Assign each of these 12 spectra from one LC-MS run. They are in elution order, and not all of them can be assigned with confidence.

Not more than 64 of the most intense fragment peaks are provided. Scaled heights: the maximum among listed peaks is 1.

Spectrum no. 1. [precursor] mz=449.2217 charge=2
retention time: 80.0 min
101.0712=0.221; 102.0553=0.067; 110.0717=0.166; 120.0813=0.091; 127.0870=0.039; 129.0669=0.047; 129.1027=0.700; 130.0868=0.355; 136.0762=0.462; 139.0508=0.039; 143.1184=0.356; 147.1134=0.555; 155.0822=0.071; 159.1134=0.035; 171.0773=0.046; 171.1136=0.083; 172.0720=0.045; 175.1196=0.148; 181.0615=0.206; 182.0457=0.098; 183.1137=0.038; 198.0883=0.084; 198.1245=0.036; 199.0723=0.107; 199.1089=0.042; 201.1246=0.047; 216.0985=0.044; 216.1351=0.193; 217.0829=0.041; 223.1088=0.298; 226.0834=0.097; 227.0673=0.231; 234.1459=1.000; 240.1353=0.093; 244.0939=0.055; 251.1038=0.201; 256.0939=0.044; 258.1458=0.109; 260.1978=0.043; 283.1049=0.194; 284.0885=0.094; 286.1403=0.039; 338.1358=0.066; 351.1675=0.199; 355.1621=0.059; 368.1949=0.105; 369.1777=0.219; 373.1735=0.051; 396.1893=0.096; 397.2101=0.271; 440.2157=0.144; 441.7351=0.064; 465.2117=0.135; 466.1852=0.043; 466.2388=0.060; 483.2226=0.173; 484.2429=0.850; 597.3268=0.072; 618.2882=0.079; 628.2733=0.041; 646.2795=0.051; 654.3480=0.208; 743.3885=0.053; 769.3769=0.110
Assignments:
y1 +K	147.1134
y2 +S	234.1459
y3 +Y	397.2101
y4 +S	484.2429
y5 +I	597.3268
y6 +G	654.3480
y7 +N[+0.9840]	769.3769
b2 +QN[+0.9840]	244.0939
y1-H2O	129.1027
y1-NH3	130.0868
y2-H2O	216.1351
b2-H2O	226.0834
b2-NH3	227.0673
b3-H2O	283.1049
b3-NH3	284.0885
b4-H2O	396.1893
b5-H2O	483.2226
b6-H2O	646.2795
a1	101.0712
a2	216.0985
parent-H2O(2+)	440.2157
int(GI-CO)	143.1184
int(GI)	171.1136
int(IS-H2O)	183.1137
int(IS)	201.1246
int(SY-CO)	223.1088
int(GIS-H2O)	240.1353
int(SY)	251.1038
int(GIS)	258.1458
int(N[+0.9840]GI)	286.1403
int(SYS)	338.1358
int(N[+0.9840]GIS)	373.1735
imm(Y)	136.0762
Hits:
1. QN[+0.9840]GISYSK (near certain, 99%)
Modifications: deamidation on N2 | Measured neutral mass: 896.429 Da | Order taken from the database: none

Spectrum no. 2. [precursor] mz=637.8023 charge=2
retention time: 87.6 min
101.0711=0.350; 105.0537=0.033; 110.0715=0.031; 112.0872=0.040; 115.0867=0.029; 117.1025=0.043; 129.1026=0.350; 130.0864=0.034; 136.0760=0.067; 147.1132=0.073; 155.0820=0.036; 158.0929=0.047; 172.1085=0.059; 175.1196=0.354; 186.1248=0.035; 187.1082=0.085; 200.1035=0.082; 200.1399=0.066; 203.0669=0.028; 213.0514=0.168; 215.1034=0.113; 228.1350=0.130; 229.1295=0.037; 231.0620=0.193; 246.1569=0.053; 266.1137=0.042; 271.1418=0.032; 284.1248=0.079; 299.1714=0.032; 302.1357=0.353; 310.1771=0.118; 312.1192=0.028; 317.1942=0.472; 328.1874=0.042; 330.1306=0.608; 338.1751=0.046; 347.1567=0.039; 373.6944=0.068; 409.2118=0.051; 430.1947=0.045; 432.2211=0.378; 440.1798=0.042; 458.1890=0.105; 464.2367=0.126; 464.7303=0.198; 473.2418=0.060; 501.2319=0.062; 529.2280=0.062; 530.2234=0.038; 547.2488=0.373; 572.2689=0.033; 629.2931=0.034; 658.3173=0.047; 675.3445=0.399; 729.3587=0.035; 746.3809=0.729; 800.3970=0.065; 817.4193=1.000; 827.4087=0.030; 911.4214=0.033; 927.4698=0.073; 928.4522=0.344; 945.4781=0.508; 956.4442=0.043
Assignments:
y1 +R	175.1196
y2 +A	246.1569
y3 +A	317.1942
y4 +D	432.2211
y5 +D	547.2488
y6 +K	675.3445
y6(2+)	338.1751
y7 +A	746.3809
y7(2+)	373.6944
y8 +A	817.4193
y8(2+)	409.2118
y9 +Q	945.4781
y9(2+)	473.2418
b2 +[+27.9949]-SD	231.0620
b3 +V	330.1306
b4 +Q	458.1890
b5 +A	529.2280
y1-NH3	158.0929
y2-NH3	229.1295
y5-NH3	530.2234
y6-NH3	658.3173
y7-NH3	729.3587
y8-NH3	800.3970
y9-H2O	927.4698
y9-NH3	928.4522
y9-H2O(2+)	464.2367
y9-NH3(2+)	464.7303
b2-H2O	213.0514
b3-H2O	312.1192
b4-H2O	440.1798
a2	203.0669
a3	302.1357
a4	430.1947
a5	501.2319
parent-NH3(2+)	629.2931
int(QA-CO)	172.1085
int(DV-CO)	187.1082
int(QA)	200.1035
int(AK)	200.1399
int(DV)	215.1034
int(VQ)	228.1350
int(QAA)	271.1418
int(VQA)	299.1714
imm(Q)	101.0711
imm(R-NH3)	112.0872
Hits:
1. [+27.9949]-SDVQAAKDDAAR (very likely, 85%)
Modifications: formylation on the N-terminus | Measured neutral mass: 1273.590 Da | Order taken from the database: S1-D2

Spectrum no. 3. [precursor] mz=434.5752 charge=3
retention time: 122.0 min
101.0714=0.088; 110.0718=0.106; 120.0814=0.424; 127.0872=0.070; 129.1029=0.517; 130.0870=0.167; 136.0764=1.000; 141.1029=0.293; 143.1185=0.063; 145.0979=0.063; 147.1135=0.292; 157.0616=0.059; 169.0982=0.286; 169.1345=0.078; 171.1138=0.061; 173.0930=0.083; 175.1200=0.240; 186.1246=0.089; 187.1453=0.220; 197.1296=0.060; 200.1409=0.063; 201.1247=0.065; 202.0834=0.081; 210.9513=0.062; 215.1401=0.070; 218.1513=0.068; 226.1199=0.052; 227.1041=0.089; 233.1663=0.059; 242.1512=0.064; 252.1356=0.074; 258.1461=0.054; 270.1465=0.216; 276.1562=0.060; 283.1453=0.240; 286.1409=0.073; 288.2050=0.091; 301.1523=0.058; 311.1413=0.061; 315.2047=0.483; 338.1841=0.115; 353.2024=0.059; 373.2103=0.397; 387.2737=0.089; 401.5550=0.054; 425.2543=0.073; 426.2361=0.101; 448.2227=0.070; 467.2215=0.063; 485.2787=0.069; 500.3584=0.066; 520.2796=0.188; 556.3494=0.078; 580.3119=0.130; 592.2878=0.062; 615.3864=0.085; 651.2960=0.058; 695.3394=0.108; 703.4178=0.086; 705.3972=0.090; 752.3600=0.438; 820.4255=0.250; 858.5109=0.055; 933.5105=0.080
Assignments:
y1 +K	147.1135
y2 +E	276.1562
y3 +P	373.2103
y4 +F	520.2796
y6 +GK	705.3972
y6(2+)	353.2024
y7 +N[+0.9840]	820.4255
y8 +I	933.5105
y11(3+) +PAT	401.5550
b2 +VP	197.1296
y1-H2O	129.1029
y1-NH3	130.0870
y2-H2O	258.1461
a2	169.1345
int(PAT-H2O)	252.1356
int(PAT)	270.1465
int(IN[+0.9840]G)	286.1409
int(N[+0.9840]GK)	301.1523
int(N[+0.9840]GKF)	448.2227
imm(F)	120.0814
Hits:
1. VPATIN[+0.9840]GKFPEK (near certain, 99%)
Modifications: deamidation on N6 | Measured neutral mass: 1300.704 Da | Order taken from the database: A3-T4, G7-K8

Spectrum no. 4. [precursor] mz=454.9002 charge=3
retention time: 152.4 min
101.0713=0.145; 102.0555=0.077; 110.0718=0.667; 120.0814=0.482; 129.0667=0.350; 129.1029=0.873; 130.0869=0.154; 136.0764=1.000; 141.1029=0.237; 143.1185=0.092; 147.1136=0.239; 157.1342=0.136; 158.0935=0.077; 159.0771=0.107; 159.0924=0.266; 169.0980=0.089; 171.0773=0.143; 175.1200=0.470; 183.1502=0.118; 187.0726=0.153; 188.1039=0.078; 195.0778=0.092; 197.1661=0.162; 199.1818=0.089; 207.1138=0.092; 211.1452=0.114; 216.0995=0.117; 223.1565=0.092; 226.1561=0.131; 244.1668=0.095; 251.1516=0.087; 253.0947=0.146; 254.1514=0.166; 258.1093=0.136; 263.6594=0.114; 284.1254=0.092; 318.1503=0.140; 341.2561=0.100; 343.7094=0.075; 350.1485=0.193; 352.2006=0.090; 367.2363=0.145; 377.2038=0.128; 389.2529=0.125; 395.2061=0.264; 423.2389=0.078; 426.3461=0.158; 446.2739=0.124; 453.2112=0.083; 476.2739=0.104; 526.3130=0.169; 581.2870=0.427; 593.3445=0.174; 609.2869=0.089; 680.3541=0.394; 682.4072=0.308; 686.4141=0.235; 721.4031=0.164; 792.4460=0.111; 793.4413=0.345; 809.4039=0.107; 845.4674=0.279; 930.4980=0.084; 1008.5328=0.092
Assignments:
y1 +R	175.1200
y3 +TL	389.2529
y4 +H	526.3130
y4(2+)	263.6594
y6 +GV	682.4072
y7 +Y	845.4674
y7(2+)	423.2389
y8 +Y	1008.5328
b2 +PA	169.0980
b3 +D	284.1254
y1-NH3	158.0935
a2	141.1029
int(ADA)	258.1093
int(HTL)	352.2006
int(GVHT)	395.2061
imm(H)	110.0718
imm(Y)	136.0764
Hits:
1. PADAYYGVHTLR (near certain, 99%)
Modifications: none | Measured neutral mass: 1361.679 Da | Cleavage: one end was not made by the enzyme | Order taken from the database: P1-A2, G7-V8, T10-L11

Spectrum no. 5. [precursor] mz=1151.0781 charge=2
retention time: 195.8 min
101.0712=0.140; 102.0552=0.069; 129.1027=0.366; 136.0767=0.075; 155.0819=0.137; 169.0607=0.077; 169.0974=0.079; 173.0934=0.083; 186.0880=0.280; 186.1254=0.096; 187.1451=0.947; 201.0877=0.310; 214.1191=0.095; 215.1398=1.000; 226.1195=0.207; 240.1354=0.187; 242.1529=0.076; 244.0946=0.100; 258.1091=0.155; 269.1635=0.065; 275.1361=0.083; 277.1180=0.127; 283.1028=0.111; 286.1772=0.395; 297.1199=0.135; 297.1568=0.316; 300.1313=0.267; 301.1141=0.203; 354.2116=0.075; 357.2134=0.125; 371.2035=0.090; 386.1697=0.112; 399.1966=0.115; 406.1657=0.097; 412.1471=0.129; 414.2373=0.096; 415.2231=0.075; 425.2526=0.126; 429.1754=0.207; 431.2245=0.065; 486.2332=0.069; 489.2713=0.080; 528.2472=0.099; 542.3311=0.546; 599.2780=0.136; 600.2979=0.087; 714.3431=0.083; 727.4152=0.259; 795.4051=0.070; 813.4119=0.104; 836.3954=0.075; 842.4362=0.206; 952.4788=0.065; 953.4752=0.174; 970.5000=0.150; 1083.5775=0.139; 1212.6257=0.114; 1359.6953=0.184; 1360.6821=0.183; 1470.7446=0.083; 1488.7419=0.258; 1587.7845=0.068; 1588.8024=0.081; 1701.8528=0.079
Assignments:
y4	357.2134
y5 +G	414.2373
y6 +K	542.3311
y8 +GQ	727.4152
y9 +D	842.4362
y10 +Q	970.5000
y11 +I	1083.5775
y12 +E	1212.6257
y13 +F	1359.6953
y14 +E	1488.7419
y16 +NV	1701.8528
b2 +TL	215.1398
b3 +A	286.1772
b4 +E	415.2231
b6 +GQ	600.2979
b7 +N	714.3431
b8 +V	813.4119
y3-H2O	242.1529
y10-H2O	952.4788
y10-NH3	953.4752
y14-H2O	1470.7446
b8-H2O	795.4051
a2	187.1451
int(GP)	155.0819
int(PA)	169.0974
int(AE-CO)	173.0934
int(GQ)	186.0880
int(KG)	186.1254
int(AE)	201.0877
int(NV)	214.1191
int(GPA)	226.1195
int(PAA)	240.1354
int(QD)	244.0946
int(AEG)	258.1091
int(EF)	277.1180
int(GPAA)	297.1568
int(GQN)	300.1313
int(QDG)	301.1141
int(GQKG)	371.2035
int(AEGQ)	386.1697
int(EGQN)	429.1754
imm(Q)	101.0712
imm(E)	102.0552
Hits:
1. TLAEGQNVEFEIQDGQKGPAAV (near certain, 99%)
Modifications: none | Measured neutral mass: 2300.142 Da | Cleavage: one end was not made by the enzyme | Order taken from the database: T1-L2, G5-Q6, G15-Q16, P19-V22

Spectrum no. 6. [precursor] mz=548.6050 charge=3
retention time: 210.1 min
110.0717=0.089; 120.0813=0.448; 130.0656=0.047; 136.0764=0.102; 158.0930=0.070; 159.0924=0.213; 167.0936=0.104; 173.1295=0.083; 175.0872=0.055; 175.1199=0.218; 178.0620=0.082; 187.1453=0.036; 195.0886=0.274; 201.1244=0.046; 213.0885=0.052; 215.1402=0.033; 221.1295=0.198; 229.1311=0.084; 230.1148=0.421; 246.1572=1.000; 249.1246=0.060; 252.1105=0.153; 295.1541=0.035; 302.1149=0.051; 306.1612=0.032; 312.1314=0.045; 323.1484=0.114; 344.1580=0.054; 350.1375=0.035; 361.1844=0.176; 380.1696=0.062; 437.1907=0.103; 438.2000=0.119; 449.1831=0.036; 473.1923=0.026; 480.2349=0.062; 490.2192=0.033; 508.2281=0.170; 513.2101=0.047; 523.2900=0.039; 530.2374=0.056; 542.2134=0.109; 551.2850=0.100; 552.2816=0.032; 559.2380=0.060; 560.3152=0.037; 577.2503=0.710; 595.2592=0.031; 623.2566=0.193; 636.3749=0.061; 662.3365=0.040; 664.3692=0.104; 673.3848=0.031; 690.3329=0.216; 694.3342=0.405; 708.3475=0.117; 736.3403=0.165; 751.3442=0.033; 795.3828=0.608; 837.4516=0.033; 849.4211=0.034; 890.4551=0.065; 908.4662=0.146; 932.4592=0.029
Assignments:
y1 +R	175.1199
y2 +A	246.1572
y3 +D	361.1844
y5 +FW	694.3342
y6 +T	795.3828
y7 +L	908.4662
b2 +GH	195.0886
b3 +G	252.1105
b4 +A	323.1484
b5 +G	380.1696
b6 +G	437.1907
b7 +A	508.2281
b8 +S[+27.9949]	623.2566
b8(2+)	312.1314
b9 +I	736.3403
b10 +L	849.4211
y1-NH3	158.0930
y2-NH3	229.1311
y3-NH3	344.1580
y4-NH3	530.2374
y7-H2O	890.4551
b7-H2O	490.2192
b11-H2O	932.4592
a2	167.0936
a4	295.1541
a7	480.2349
a8	595.2592
a9	708.3475
int(LT-CO)	187.1453
int(LT)	215.1402
int(TF-CO)	221.1295
int(TF)	249.1246
int(WD)	302.1149
int(FWD)	449.1831
imm(H)	110.0717
imm(F)	120.0813
imm(W)	159.0924
Hits:
1. GHGAGGAS[+27.9949]ILTFWDAR (very likely, 90%)
Modifications: formylation on S8 | Measured neutral mass: 1642.793 Da | Order taken from the database: G1-H2, F12-W13

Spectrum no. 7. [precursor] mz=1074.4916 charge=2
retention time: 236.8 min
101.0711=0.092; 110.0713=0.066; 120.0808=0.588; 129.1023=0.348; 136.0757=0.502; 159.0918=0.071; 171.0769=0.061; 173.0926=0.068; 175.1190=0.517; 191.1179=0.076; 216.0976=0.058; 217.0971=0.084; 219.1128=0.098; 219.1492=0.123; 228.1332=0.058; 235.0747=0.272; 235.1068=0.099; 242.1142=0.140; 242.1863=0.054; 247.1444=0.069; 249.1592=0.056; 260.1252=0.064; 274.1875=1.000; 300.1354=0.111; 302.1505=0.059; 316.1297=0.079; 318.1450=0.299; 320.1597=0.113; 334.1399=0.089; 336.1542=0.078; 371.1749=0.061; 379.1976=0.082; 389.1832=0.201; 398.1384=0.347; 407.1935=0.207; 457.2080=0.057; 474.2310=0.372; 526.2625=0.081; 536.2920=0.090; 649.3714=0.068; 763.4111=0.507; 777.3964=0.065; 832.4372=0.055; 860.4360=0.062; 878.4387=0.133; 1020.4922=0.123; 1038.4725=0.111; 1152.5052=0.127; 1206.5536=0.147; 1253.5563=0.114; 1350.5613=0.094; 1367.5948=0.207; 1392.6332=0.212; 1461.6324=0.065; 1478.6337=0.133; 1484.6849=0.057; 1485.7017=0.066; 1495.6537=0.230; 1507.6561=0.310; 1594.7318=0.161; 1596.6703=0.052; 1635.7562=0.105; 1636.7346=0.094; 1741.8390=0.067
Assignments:
y1 +R	175.1190
y4 +PSD	474.2310
y7 +GFV	777.3964
y9 +GW	1020.4922
y11 +GE	1206.5536
y12 +W	1392.6332
y13 +N[+0.9840]	1507.6561
y14 +K	1635.7562
b2 +M[+15.9949]S	235.0747
b3 +Y	398.1384
y4-NH3	457.2080
b2-CH4SO	171.0769
b3-CH4SO	334.1399
imm(F)	120.0808
imm(Y)	136.0757
imm(W)	159.0918
Hits:
1. M[+15.9949]SYLKN[+0.9840]WGEGWGFVPSDR as its M+2 isotope (very likely, 85%)
Modifications: oxidation on M1 and deamidation on N6 | Measured neutral mass: 2146.969 Da (M+2 peak) | Order taken from the database: M1-S2, G8-E9, G10-W11, G12-V14, P15-D17

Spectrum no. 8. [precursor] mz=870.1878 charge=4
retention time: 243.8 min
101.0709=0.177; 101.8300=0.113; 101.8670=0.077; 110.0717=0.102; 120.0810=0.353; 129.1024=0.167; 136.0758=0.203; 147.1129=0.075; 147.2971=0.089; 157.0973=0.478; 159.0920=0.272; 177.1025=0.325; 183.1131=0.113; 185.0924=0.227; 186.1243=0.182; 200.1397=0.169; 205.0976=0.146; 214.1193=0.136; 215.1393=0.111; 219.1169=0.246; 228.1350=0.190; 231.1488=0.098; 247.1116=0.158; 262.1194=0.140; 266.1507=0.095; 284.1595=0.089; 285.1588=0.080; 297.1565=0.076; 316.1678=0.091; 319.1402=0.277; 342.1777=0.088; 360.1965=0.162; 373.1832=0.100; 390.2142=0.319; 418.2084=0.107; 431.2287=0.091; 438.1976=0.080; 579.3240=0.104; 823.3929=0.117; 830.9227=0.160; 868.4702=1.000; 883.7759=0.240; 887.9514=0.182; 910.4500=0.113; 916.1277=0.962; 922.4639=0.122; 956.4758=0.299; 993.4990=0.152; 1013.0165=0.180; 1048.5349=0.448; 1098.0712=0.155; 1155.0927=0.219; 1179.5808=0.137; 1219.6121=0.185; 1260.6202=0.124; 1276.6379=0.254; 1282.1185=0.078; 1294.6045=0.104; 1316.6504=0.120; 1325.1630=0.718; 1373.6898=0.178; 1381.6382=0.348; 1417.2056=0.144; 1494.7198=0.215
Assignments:
y2 +PV	215.1393
y9	1260.6202
y12(2+) +PFR	830.9227
y13(2+) +N	887.9514
y14(2+) +H	956.4758
y15(2+) +I	1013.0165
y16(2+) +A	1048.5349
y17(2+) +V	1098.0712
y18(2+) +N	1155.0927
y19(2+) +E	1219.6121
y20(2+) +N	1276.6379
y21(2+) +P	1325.1630
y21(3+)	883.7759
y22(2+) +P	1373.6898
y22(3+)	916.1277
y23(2+) +S	1417.2056
b2 +GF	205.0976
b3 +G	262.1194
b4 +G	319.1402
b5 +V	418.2084
y21-NH3(2+)	1316.6504
a2	177.1025
a5	390.2142
int(GV-CO)	129.1024
int(GV)	157.0973
int(SP)	185.0924
int(NV-CO)	186.1243
int(VQ-CO)	200.1397
int(NV)	214.1193
int(VQ)	228.1350
int(VSP-H2O)	266.1507
int(VSP)	284.1595
int(GVQ)	285.1588
int(GGVQ)	342.1777
int(PPNE)	438.1976
imm(Q)	101.0709
imm(H)	110.0717
imm(F)	120.0810
imm(Y)	136.0758
imm(W)	159.0920
Hits:
1. GFGGVQVSPPNENVAIHNPFRPWWERYQPV (near certain, 99%)
Modifications: none | Measured neutral mass: 3476.722 Da | Cleavage: one end was not made by the enzyme | Order taken from the database: G1-F2, Q6-V7, P19-R21, P22-Q28, P29-V30

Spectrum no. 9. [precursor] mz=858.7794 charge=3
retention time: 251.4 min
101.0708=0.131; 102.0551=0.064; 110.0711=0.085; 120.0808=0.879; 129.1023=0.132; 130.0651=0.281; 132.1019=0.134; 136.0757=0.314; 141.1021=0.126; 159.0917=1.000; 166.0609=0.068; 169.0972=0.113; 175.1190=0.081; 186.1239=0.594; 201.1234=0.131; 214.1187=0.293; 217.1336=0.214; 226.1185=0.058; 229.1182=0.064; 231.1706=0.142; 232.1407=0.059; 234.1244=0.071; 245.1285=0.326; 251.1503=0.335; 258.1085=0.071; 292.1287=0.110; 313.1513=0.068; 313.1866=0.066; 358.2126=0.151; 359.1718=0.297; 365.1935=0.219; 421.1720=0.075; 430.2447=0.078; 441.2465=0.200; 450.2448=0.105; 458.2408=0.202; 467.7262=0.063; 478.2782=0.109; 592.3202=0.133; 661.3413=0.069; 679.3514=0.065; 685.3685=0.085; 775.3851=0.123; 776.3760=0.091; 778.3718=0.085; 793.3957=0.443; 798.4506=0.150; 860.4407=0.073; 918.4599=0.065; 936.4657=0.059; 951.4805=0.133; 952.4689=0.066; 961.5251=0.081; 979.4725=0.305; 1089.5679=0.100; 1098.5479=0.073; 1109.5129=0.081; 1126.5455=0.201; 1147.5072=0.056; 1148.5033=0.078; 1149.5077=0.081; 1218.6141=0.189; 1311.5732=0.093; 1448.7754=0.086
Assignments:
y1 +I	132.1019
y2 +V	231.1706
y13	1448.7754
b2 +LH	251.1503
b3 +N	365.1935
b4 +L	478.2782
b5 +N	592.3202
b6 +S	679.3514
b7 +N	793.3957
b8 +W	979.4725
b9 +F	1126.5455
b6-H2O	661.3413
b7-H2O	775.3851
b7-NH3	776.3760
b9-NH3	1109.5129
a8	951.4805
a9	1098.5479
int(PA-CO)	141.1021
int(PA)	169.0972
int(EV-CO)	201.1234
int(FP-CO)	217.1336
int(PAG)	226.1185
int(EV)	229.1182
int(FP)	245.1285
int(QE)	258.1085
int(YQ)	292.1287
int(PAGS)	313.1513
int(SKP)	313.1866
int(PFI)	358.2126
int(YQE)	421.1720
int(PAGSK)	441.2465
int(PFIYQE)	778.3718
imm(Q)	101.0708
imm(E)	102.0551
imm(H)	110.0711
imm(F)	120.0808
imm(Y)	136.0757
imm(W)	159.0917
Hits:
1. LHNLNSNWFPAGSKPFIYQEVI (very likely, 90%)
Modifications: none | Measured neutral mass: 2573.316 Da | Cleavage: one end was not made by the enzyme | Order taken from the database: L1-H2, P10-E20

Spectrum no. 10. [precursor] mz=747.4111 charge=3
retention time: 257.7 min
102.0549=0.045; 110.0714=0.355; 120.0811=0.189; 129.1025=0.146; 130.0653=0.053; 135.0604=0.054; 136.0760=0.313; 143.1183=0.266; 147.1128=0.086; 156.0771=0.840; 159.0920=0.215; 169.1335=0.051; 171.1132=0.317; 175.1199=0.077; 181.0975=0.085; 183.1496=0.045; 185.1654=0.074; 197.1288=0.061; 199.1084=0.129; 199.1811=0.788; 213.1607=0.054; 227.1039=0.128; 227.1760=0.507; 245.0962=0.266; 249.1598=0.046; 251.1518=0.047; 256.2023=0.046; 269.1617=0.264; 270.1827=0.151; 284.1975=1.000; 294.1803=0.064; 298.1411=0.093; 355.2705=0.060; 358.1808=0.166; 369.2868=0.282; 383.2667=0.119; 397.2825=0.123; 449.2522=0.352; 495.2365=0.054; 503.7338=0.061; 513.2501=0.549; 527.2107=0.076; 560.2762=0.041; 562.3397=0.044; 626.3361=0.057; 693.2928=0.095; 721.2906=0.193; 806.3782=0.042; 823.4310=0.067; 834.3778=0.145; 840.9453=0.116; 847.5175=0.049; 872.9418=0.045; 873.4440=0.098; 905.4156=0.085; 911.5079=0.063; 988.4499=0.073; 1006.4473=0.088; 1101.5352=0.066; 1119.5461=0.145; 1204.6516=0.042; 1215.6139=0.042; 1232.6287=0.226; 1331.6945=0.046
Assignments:
y1 +H	156.0771
y2 +L	269.1617
y4 +PM[+15.9949]	513.2501
y5 +L	626.3361
y8 +ATL	911.5079
y16(2+)	872.9418
b2 +LL	227.1760
b3 +G	284.1975
b4 +I	397.2825
y2-H2O	251.1518
y4-CH4SO	449.2522
y4-H2O	495.2365
y5-CH4SO	562.3397
y16-CH4SO(2+)	840.9453
a2	199.1811
a3	256.2023
a4	369.2868
int(LG-CO)	143.1183
int(VP-CO)	169.1335
int(LG)	171.1132
int(IV-CO)	185.1654
int(VP)	197.1288
int(PE-CO)	199.1084
int(IV)	213.1607
int(PE)	227.1039
int(PM[+15.9949])	245.0962
int(GIV)	270.1827
int(PEA)	298.1411
int(LPM[+15.9949])	358.1808
int(LGIV)	383.2667
int(PEAND)	527.2107
imm(E)	102.0549
imm(H)	110.0714
Hits:
1. LLGIVPEANDGHLATLLPM[+15.9949]LH (toss-up, 45%)
2. LLGIVPEANDGHLATLLP[+15.9949]MLH (toss-up, 40%)
Localization is not certain.
Measured neutral mass: 2239.211 Da

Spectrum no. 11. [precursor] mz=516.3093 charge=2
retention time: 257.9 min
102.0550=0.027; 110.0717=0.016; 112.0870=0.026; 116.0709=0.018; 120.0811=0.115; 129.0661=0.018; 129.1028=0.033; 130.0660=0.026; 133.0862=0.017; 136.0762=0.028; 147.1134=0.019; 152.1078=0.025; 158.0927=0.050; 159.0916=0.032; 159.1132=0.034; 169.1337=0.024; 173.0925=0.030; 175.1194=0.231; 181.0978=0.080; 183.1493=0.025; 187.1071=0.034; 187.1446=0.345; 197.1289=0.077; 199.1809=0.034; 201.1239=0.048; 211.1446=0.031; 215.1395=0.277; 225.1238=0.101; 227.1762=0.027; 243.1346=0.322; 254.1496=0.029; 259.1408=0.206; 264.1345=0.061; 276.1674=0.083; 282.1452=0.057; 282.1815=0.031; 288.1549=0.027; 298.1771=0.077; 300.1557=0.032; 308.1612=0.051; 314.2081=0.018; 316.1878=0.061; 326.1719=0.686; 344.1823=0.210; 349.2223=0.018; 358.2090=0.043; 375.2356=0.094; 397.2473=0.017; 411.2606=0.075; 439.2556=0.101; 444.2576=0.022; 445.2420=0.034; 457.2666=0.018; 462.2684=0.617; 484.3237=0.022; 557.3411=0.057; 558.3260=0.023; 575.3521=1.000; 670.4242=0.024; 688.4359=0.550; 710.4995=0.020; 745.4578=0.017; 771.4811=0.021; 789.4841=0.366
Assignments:
y1 +R	175.1194
y2 +T	276.1674
y3 +V	375.2356
y4 +S	462.2684
y5 +L	575.3521
y6 +L	688.4359
y7 +T	789.4841
b2 +[+27.9949]-TL	243.1346
b3 +T	344.1823
b4 +L	457.2666
y1-NH3	158.0927
y2-NH3	259.1408
y3-NH3	358.2090
y4-H2O	444.2576
y4-NH3	445.2420
y5-H2O	557.3411
y5-NH3	558.3260
y6-H2O	670.4242
y7-H2O	771.4811
b2-H2O	225.1238
b3-H2O	326.1719
b4-H2O	439.2556
a1	102.0550
a2	215.1395
a3	316.1878
int(SV-CO)	159.1132
int(SV)	187.1071
int(LL-CO)	199.1809
int(LS)	201.1239
int(LL)	227.1762
int(SVT)	288.1549
int(LLS)	314.2081
imm(R-NH3)	112.0870
Hits:
1. [+27.9949]-TLTLLSVTR (very likely, 85%)
Modifications: formylation on the N-terminus | Measured neutral mass: 1030.604 Da | Order taken from the database: T1-L2

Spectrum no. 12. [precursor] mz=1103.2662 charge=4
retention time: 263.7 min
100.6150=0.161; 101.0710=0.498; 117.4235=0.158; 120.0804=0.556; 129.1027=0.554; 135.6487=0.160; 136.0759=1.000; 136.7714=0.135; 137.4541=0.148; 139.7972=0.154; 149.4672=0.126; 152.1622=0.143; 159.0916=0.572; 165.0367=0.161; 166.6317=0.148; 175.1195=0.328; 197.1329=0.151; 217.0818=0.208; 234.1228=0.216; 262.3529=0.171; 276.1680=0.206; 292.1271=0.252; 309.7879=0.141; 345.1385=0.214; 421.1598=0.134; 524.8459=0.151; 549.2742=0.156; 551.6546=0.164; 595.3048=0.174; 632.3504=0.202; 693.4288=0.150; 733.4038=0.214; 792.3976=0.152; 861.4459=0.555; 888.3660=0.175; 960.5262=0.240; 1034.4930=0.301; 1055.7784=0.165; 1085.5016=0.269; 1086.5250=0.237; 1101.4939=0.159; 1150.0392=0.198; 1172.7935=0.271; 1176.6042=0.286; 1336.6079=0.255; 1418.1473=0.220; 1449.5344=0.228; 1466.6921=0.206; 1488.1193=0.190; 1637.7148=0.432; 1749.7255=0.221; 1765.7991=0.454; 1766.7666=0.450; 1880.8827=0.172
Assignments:
y1 +R	175.1195
y2 +T	276.1680
y4 +SW	549.2742
y8	1034.4930
y14	1637.7148
y15 +Q	1765.7991
y18(2+) +YQI	1085.5016
b6	632.3504
b8 +TQ	861.4459
b9 +V	960.5262
b11 +TD	1176.6042
int(TD)	217.0818
imm(Q)	101.0710
imm(F)	120.0804
imm(Y)	136.0759
imm(W)	159.0916
Hits:
1. LGFKGETQVTDQLTGYGQWEYQIQGNTSEDNKENSWTR as its M+2 isotope (likely, 70%)
2. LGFKGETQVTDQ[+0.9840]LTGYGQWEYQIQGNTSEDNKENSWTR as its M+1 isotope (long shot, 10%)
3. LGFKGETQVTDQLTGYGQ[+0.9840]WEYQIQGNTSEDNKENSWTR as its M+1 isotope (long shot, 10%)
Deamidation and a 13C precursor both add about 1 Da.
Measured neutral mass: 4409.036 Da (M+2 peak)

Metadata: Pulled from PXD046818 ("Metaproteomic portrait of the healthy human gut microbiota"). Sample details: organism: human gut metagenome; material: feces; clinical group: healthy. Protease for the digest: trypsin. Spectra from orbitrap, fragmentation method HCD.